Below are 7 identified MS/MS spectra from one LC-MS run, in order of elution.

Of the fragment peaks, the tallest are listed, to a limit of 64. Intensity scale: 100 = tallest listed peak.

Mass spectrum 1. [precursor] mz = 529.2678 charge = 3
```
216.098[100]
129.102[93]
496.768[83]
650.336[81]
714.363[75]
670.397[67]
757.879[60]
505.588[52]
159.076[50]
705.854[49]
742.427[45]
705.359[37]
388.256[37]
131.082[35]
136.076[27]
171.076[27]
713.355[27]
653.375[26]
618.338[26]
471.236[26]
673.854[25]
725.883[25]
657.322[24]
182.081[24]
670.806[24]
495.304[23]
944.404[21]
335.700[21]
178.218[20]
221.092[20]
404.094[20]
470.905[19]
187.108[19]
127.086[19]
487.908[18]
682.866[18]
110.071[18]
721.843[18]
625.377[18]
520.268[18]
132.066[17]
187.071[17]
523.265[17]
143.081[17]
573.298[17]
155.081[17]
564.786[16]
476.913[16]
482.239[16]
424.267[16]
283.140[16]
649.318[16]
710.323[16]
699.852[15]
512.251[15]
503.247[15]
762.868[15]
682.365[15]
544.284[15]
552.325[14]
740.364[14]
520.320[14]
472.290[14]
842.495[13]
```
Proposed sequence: ASQDM[Oxidation]FDKKTKASL
Estimated confidence: strong
Alternative assignments: none
Modified residues: oxidation on M5; From protein: Hydroxymethylglutaryl-CoA synthase, mitochondrial (HMGCS2, P54868); Location: 359-372; Measured neutral mass: 1584.782 Da
Interpreted peaks:
```
216.098[100] "unknown"
129.102[93] "unknown"
496.768[83] "unknown"
650.336[81] "y11++"
714.363[75] "y12++"
670.397[67] "unknown"
757.879[60] "y13++"
505.588[52] "y13+++"
159.076[50] "b2+"
705.854[49] "y12-NH3++"
742.427[45] "unknown"
705.359[37] "y12-H2O++"
388.256[37] "y7++"
131.082[35] "a2+"
136.076[27] "unknown"
171.076[27] "unknown"
713.355[27] "unknown"
653.375[26] "unknown"
618.338[26] "y11-CH4SO++"
471.236[26] "unknown"
673.854[25] "unknown"
725.883[25] "y13-CH4SO++"
657.322[24] "unknown"
182.081[24] "unknown"
670.806[24] "unknown"
495.304[23] "unknown"
944.404[21] "unknown"
335.700[21] "unknown"
178.218[20] "unknown"
221.092[20] "unknown"
404.094[20] "unknown"
470.905[19] "unknown"
187.108[19] "unknown"
127.086[19] "unknown"
487.908[18] "unknown"
682.866[18] "y12-CH4SO++ isotope"
110.071[18] "unknown"
721.843[18] "unknown"
625.377[18] "unknown"
520.268[18] "unknown"
132.066[17] "unknown"
187.071[17] "unknown"
523.265[17] "prec-H2O+++"
143.081[17] "unknown"
573.298[17] "unknown"
155.081[17] "unknown"
564.786[16] "unknown"
476.913[16] "unknown"
482.239[16] "unknown"
424.267[16] "unknown"
283.140[16] "unknown"
649.318[16] "unknown"
710.323[16] "unknown"
699.852[15] "unknown"
512.251[15] "unknown"
503.247[15] "unknown"
762.868[15] "unknown"
682.365[15] "y12-CH4SO++"
544.284[15] "unknown"
552.325[14] "unknown"
740.364[14] "unknown"
520.320[14] "unknown"
472.290[14] "unknown"
842.495[13] "unknown"
```

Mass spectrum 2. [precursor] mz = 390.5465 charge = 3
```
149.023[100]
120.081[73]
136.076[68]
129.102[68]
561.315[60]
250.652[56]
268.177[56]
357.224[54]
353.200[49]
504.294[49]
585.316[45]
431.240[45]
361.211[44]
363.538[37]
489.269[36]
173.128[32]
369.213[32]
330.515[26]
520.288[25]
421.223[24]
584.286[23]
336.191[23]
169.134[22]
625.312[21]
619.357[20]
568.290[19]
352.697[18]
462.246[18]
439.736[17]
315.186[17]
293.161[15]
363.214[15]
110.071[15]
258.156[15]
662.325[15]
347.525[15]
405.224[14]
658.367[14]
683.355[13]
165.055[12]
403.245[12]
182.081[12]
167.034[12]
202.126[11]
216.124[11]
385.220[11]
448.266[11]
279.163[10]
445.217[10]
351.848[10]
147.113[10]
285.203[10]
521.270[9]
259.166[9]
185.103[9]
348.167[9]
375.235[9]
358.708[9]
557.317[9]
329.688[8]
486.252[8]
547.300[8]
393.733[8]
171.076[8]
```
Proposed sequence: KRYPGFM[Oxidation]RV
Estimated confidence: very strong
Alternative assignments: none
Modified residues: oxidation on M7; From protein: Serrate RNA effector molecule homolog (SRRT, Q9BXP5); Location: 442-450; Measured neutral mass: 1168.618 Da
Interpreted peaks:
```
149.023[100] "unknown"
120.081[73] "Imm-F"
136.076[68] "Imm-Y"
129.102[68] "unknown"
561.315[60] "y5-CH4SO+"
250.652[56] "unknown"
268.177[56] "b2-NH3+"
357.224[54] "y3-CH4SO+"
353.200[49] "unknown"
504.294[49] "y4-CH4SO+"
585.316[45] "b5-NH3+"
431.240[45] "b3-NH3+"
361.211[44] "unknown"
363.538[37] "unknown"
489.269[36] "y8-CH4SO++"
173.128[32] "unknown"
369.213[32] "prec-CH4SO+++"
330.515[26] "unknown"
520.288[25] "unknown"
421.223[24] "y3+"
584.286[23] "unknown"
336.191[23] "unknown"
169.134[22] "unknown"
625.312[21] "y5+"
619.357[20] "unknown"
568.290[19] "y4+"
352.697[18] "unknown"
462.246[18] "unknown"
439.736[17] "unknown"
315.186[17] "unknown"
293.161[15] "b5-NH3++"
363.214[15] "unknown"
110.071[15] "unknown"
258.156[15] "unknown"
662.325[15] "unknown"
347.525[15] "unknown"
405.224[14] "unknown"
658.367[14] "y6-CH4SO+"
683.355[13] "unknown"
165.055[12] "unknown"
403.245[12] "unknown"
182.081[12] "unknown"
167.034[12] "unknown"
202.126[11] "unknown"
216.124[11] "b3-NH3++"
385.220[11] "unknown"
448.266[11] "b3+"
279.163[10] "unknown"
445.217[10] "unknown"
351.848[10] "unknown"
147.113[10] "unknown"
285.203[10] "b2+"
521.270[9] "y8++"
259.166[9] "unknown"
185.103[9] "unknown"
348.167[9] "unknown"
375.235[9] "unknown"
358.708[9] "unknown"
557.317[9] "unknown"
329.688[8] "unknown"
486.252[8] "unknown"
547.300[8] "unknown"
393.733[8] "unknown"
171.076[8] "unknown"
```

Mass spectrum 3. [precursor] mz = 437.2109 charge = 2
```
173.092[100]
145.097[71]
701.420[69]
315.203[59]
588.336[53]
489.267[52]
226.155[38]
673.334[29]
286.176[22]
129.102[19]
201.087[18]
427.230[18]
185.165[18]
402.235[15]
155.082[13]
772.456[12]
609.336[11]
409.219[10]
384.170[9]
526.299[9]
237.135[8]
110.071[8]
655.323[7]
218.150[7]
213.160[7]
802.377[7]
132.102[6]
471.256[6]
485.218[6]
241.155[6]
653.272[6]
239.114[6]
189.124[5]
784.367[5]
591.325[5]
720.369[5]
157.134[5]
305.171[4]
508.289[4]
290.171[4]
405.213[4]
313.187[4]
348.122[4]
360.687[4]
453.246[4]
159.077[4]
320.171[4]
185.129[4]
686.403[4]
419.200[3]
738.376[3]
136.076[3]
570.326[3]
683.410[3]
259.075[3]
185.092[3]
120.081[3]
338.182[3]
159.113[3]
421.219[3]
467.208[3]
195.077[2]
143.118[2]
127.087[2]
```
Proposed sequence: AEM[Oxidation]VHTGL
Estimated confidence: very strong
Alternative assignments: none
Modified residues: oxidation on M3; From protein: Adenylyl cyclase-associated protein 1 (CAP1, Q01518); Location: 73-80; Measured neutral mass: 872.407 Da
Interpreted peaks:
```
173.092[100] "a2+"
145.097[71] "unknown"
701.420[69] "unknown"
315.203[59] "unknown"
588.336[53] "unknown"
489.267[52] "unknown"
226.155[38] "unknown"
673.334[29] "y6+"
286.176[22] "unknown"
129.102[19] "unknown"
201.087[18] "b2+"
427.230[18] "y4+"
185.165[18] "unknown"
402.235[15] "unknown"
155.082[13] "unknown"
772.456[12] "unknown"
609.336[11] "y6-CH4SO+"
409.219[10] "y4-H2O+"
384.170[9] "int. M[Oxidation]VH"
526.299[9] "y5+"
237.135[8] "unknown"
110.071[8] "Imm-H"
655.323[7] "y6-H2O+"
218.150[7] "unknown"
213.160[7] "unknown"
802.377[7] "y7+"
132.102[6] "y1+"
471.256[6] "unknown"
485.218[6] "int. M[Oxidation]VHT"
241.155[6] "unknown"
653.272[6] "unknown"
239.114[6] "unknown"
189.124[5] "y2+"
784.367[5] "y7-H2O+"
591.325[5] "unknown"
720.369[5] "unknown"
157.134[5] "unknown"
305.171[4] "unknown"
508.289[4] "y5-H2O+"
290.171[4] "y3+"
405.213[4] "prec-CH4SO++"
313.187[4] "unknown"
348.122[4] "b3+"
360.687[4] "unknown"
453.246[4] "unknown"
159.077[4] "unknown"
320.171[4] "int. VHT-H2O"
185.129[4] "unknown"
686.403[4] "unknown"
419.200[3] "unknown"
738.376[3] "y7-CH4SO+"
136.076[3] "unknown"
570.326[3] "unknown"
683.410[3] "unknown"
259.075[3] "unknown"
185.092[3] "unknown"
120.081[3] "unknown"
338.182[3] "int. VHT"
159.113[3] "unknown"
421.219[3] "unknown"
467.208[3] "unknown"
195.077[2] "unknown"
143.118[2] "unknown"
127.087[2] "unknown"
```

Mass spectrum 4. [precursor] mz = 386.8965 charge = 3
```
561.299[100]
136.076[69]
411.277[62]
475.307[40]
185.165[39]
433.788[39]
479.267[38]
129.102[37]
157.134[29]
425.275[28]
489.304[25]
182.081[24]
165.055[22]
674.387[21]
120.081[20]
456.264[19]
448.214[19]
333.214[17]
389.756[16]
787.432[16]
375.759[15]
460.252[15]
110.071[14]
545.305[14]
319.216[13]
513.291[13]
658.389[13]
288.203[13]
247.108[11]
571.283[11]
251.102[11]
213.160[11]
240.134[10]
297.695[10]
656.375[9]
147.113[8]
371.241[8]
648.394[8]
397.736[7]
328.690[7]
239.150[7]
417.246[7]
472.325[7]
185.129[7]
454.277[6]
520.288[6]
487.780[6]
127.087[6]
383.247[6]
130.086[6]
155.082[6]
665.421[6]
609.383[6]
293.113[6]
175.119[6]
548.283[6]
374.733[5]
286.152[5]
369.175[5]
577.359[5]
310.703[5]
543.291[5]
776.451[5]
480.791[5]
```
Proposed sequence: ALPRRALAQY
Estimated confidence: very strong
Alternative assignments: none
Modified residues: none; From protein: Peroxisomal membrane protein 2 (PXMP2, Q9NR77); Location: 16-25; Measured neutral mass: 1157.668 Da
Interpreted peaks:
```
561.299[100] "unknown"
136.076[69] "Imm-Y"
411.277[62] "unknown"
475.307[40] "unknown"
185.165[39] "unknown"
433.788[39] "unknown"
479.267[38] "y8-NH3++"
129.102[37] "unknown"
157.134[29] "a2+"
425.275[28] "b8++"
489.304[25] "b9++"
182.081[24] "y1+"
165.055[22] "unknown"
674.387[21] "unknown"
120.081[20] "unknown"
456.264[19] "unknown"
448.214[19] "unknown"
333.214[17] "b6++"
389.756[16] "b7++"
787.432[16] "unknown"
375.759[15] "unknown"
460.252[15] "unknown"
110.071[14] "unknown"
545.305[14] "unknown"
319.216[13] "unknown"
513.291[13] "unknown"
658.389[13] "unknown"
288.203[13] "unknown"
247.108[11] "unknown"
571.283[11] "unknown"
251.102[11] "unknown"
213.160[11] "unknown"
240.134[10] "unknown"
297.695[10] "b5++"
656.375[9] "unknown"
147.113[8] "unknown"
371.241[8] "unknown"
648.394[8] "b6-NH3+"
397.736[7] "unknown"
328.690[7] "unknown"
239.150[7] "unknown"
417.246[7] "unknown"
472.325[7] "unknown"
185.129[7] "b2+"
454.277[6] "unknown"
520.288[6] "unknown"
487.780[6] "y8++"
127.087[6] "unknown"
383.247[6] "unknown"
130.086[6] "unknown"
155.082[6] "unknown"
665.421[6] "b6+"
609.383[6] "unknown"
293.113[6] "y2-NH3+"
175.119[6] "unknown"
548.283[6] "unknown"
374.733[5] "unknown"
286.152[5] "unknown"
369.175[5] "unknown"
577.359[5] "b5-NH3+"
310.703[5] "unknown"
543.291[5] "unknown"
776.451[5] "unknown"
480.791[5] "b9-NH3++"
```

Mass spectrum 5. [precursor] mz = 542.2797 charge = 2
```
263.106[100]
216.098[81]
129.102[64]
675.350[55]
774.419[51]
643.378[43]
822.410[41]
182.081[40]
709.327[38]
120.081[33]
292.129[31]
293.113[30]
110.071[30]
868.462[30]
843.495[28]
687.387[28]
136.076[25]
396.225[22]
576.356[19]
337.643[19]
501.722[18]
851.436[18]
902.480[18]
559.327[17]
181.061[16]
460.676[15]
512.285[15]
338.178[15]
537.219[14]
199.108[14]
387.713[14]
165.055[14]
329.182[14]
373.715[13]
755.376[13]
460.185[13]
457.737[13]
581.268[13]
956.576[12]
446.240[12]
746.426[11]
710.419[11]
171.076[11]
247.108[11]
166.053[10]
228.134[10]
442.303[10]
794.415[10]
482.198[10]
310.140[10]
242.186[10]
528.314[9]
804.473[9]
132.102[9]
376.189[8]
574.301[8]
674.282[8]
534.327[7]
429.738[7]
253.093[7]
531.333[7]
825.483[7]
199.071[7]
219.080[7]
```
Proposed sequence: SQLKAM[Oxidation]VQY
Estimated confidence: very strong
Alternative assignments: none
Modified residues: oxidation on M6; From protein: Bridge-like lipid transfer protein family member 3B (BLTP3B, A0JNW5); Location: 248-256; Measured neutral mass: 1082.545 Da
Interpreted peaks:
```
263.106[100] "unknown"
216.098[81] "b2+"
129.102[64] "unknown"
675.350[55] "b6+"
774.419[51] "b7+"
643.378[43] "unknown"
822.410[41] "unknown"
182.081[40] "y1+"
709.327[38] "unknown"
120.081[33] "unknown"
292.129[31] "y2-H2O+"
293.113[30] "y2-NH3+"
110.071[30] "unknown"
868.462[30] "y7+"
843.495[28] "unknown"
687.387[28] "unknown"
136.076[25] "Imm-Y"
396.225[22] "unknown"
576.356[19] "unknown"
337.643[19] "unknown"
501.722[18] "unknown"
851.436[18] "y7-NH3+"
902.480[18] "b8+"
559.327[17] "unknown"
181.061[16] "unknown"
460.676[15] "unknown"
512.285[15] "unknown"
338.178[15] "b6++"
537.219[14] "unknown"
199.108[14] "unknown"
387.713[14] "b7++"
165.055[14] "unknown"
329.182[14] "b3+"
373.715[13] "unknown"
755.376[13] "y6+"
460.185[13] "unknown"
457.737[13] "unknown"
581.268[13] "unknown"
956.576[12] "unknown"
446.240[12] "int. KAM[Oxidation]V"
746.426[11] "a7+"
710.419[11] "b7-CH4SO+"
171.076[11] "unknown"
247.108[11] "unknown"
166.053[10] "unknown"
228.134[10] "unknown"
442.303[10] "unknown"
794.415[10] "unknown"
482.198[10] "unknown"
310.140[10] "y2+"
242.186[10] "unknown"
528.314[9] "b5+"
804.473[9] "unknown"
132.102[9] "unknown"
376.189[8] "unknown"
574.301[8] "unknown"
674.282[8] "unknown"
534.327[7] "unknown"
429.738[7] "unknown"
253.093[7] "unknown"
531.333[7] "unknown"
825.483[7] "unknown"
199.071[7] "b2-NH3+"
219.080[7] "unknown"
```
Apparently also in the isolation window: KITVPASQKL (2+), giving y1+ 132.102, b2+ 242.186, b4+ 442.303, y6+ 643.378, b8+ 825.483, y8+ 843.495, y9+ 956.576

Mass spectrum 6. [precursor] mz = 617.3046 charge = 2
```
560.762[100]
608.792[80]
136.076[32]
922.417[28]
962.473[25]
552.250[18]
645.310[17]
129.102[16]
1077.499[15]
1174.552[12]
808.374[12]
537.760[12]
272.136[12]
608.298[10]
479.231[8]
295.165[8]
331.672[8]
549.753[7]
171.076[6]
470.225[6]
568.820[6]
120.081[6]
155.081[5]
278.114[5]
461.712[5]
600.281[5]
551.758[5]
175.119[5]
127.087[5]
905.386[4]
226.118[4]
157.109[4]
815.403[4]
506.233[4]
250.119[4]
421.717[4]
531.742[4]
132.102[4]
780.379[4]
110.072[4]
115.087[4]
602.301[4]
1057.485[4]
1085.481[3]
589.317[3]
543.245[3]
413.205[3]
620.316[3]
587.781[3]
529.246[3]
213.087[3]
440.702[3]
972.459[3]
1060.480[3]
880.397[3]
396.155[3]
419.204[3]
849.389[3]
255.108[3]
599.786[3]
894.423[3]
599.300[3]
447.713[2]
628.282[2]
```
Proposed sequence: RDFSRYNYL
Estimated confidence: very strong
Alternative assignments: none
Modified residues: none; From protein: Unconventional myosin-Ib (MYO1B, O43795); Location: 227-235; Measured neutral mass: 1232.595 Da
Interpreted peaks:
```
560.762[100] "unknown"
608.792[80] "prec-NH3++"
136.076[32] "Imm-Y"
922.417[28] "b7-NH3+"
962.473[25] "y7+"
552.250[18] "unknown"
645.310[17] "b5-NH3+"
129.102[16] "unknown"
1077.499[15] "y8+"
1174.552[12] "unknown"
808.374[12] "b6-NH3+"
537.760[12] "unknown"
272.136[12] "b2+"
608.298[10] "prec-H2O++"
479.231[8] "unknown"
295.165[8] "y2+"
331.672[8] "b5++"
549.753[7] "unknown"
171.076[6] "unknown"
470.225[6] "b7++"
568.820[6] "unknown"
120.081[6] "Imm-F"
155.081[5] "unknown"
278.114[5] "int. YN"
461.712[5] "b7-NH3++"
600.281[5] "unknown"
551.758[5] "b8++"
175.119[5] "unknown"
127.087[5] "unknown"
905.386[4] "unknown"
226.118[4] "unknown"
157.109[4] "unknown"
815.403[4] "y6+"
506.233[4] "b4+"
250.119[4] "int. YN-CO"
421.717[4] "unknown"
531.742[4] "unknown"
132.102[4] "y1+"
780.379[4] "unknown"
110.072[4] "unknown"
115.087[4] "unknown"
602.301[4] "unknown"
1057.485[4] "unknown"
1085.481[3] "b8-NH3+"
589.317[3] "unknown"
543.245[3] "b8-NH3++"
413.205[3] "b6++"
620.316[3] "unknown"
587.781[3] "unknown"
529.246[3] "unknown"
213.087[3] "unknown"
440.702[3] "unknown"
972.459[3] "unknown"
1060.480[3] "y8-NH3+"
880.397[3] "unknown"
396.155[3] "unknown"
419.204[3] "b3+"
849.389[3] "unknown"
255.108[3] "b2-NH3+"
599.786[3] "unknown"
894.423[3] "unknown"
599.300[3] "unknown"
447.713[2] "unknown"
628.282[2] "unknown"
```

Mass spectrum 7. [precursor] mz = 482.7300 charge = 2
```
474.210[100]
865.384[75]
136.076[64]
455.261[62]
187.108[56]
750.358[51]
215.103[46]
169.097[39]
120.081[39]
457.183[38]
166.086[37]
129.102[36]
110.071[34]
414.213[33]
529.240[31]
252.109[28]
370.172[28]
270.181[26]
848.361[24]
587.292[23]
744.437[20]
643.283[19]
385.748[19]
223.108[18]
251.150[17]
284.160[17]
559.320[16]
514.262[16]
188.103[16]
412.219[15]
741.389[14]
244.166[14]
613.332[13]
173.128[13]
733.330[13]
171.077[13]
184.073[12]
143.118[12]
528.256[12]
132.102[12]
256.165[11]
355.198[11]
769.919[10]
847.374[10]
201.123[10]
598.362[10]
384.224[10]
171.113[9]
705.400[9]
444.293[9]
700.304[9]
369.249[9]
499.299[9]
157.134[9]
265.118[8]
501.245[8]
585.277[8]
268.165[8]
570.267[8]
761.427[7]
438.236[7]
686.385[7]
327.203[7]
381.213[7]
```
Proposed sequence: VDYIHNGF
Estimated confidence: very strong
Alternative assignments: none
Modified residues: none; From protein: FHF complex subunit HOOK-interacting protein 1B (FHIP1B, Q8N612); Location: 323-330; Measured neutral mass: 963.445 Da
Interpreted peaks:
```
474.210[100] "y4+"
865.384[75] "y7+"
136.076[64] "Imm-Y"
455.261[62] "unknown"
187.108[56] "a2+"
750.358[51] "y6+"
215.103[46] "b2+"
169.097[39] "unknown"
120.081[39] "Imm-F"
457.183[38] "y4-NH3+"
166.086[37] "y1+"
129.102[36] "unknown"
110.071[34] "Imm-H"
414.213[33] "int. YIH"
529.240[31] "int. DYIH"
252.109[28] "int. HN"
370.172[28] "unknown"
270.181[26] "unknown"
848.361[24] "y7-NH3+"
587.292[23] "y5+"
744.437[20] "unknown"
643.283[19] "unknown"
385.748[19] "unknown"
223.108[18] "y2+"
251.150[17] "int. IH"
284.160[17] "unknown"
559.320[16] "unknown"
514.262[16] "unknown"
188.103[16] "unknown"
412.219[15] "unknown"
741.389[14] "unknown"
244.166[14] "unknown"
613.332[13] "unknown"
173.128[13] "unknown"
733.330[13] "y6-NH3+"
171.077[13] "unknown"
184.073[12] "unknown"
143.118[12] "unknown"
528.256[12] "int. YIHN"
132.102[12] "unknown"
256.165[11] "unknown"
355.198[11] "unknown"
769.919[10] "unknown"
847.374[10] "y7-H2O+"
201.123[10] "unknown"
598.362[10] "unknown"
384.224[10] "unknown"
171.113[9] "unknown"
705.400[9] "unknown"
444.293[9] "unknown"
700.304[9] "unknown"
369.249[9] "unknown"
499.299[9] "unknown"
157.134[9] "unknown"
265.118[8] "unknown"
501.245[8] "unknown"
585.277[8] "unknown"
268.165[8] "unknown"
570.267[8] "y5-NH3+"
761.427[7] "unknown"
438.236[7] "unknown"
686.385[7] "unknown"
327.203[7] "unknown"
381.213[7] "unknown"
```

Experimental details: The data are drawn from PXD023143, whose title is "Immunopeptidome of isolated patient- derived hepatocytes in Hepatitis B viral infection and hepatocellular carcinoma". Species sampled: Homo sapiens. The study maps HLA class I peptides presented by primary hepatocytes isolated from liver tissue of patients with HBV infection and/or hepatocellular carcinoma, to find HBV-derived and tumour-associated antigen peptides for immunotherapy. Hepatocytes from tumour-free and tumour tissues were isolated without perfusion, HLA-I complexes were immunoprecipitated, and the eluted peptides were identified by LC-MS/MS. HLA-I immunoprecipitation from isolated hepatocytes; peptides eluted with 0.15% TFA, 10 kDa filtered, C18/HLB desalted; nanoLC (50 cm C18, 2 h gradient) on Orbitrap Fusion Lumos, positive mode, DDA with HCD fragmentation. Digestion enzyme: none used. Instrument and fragmentation method: Orbitrap Fusion Lumos, HCD.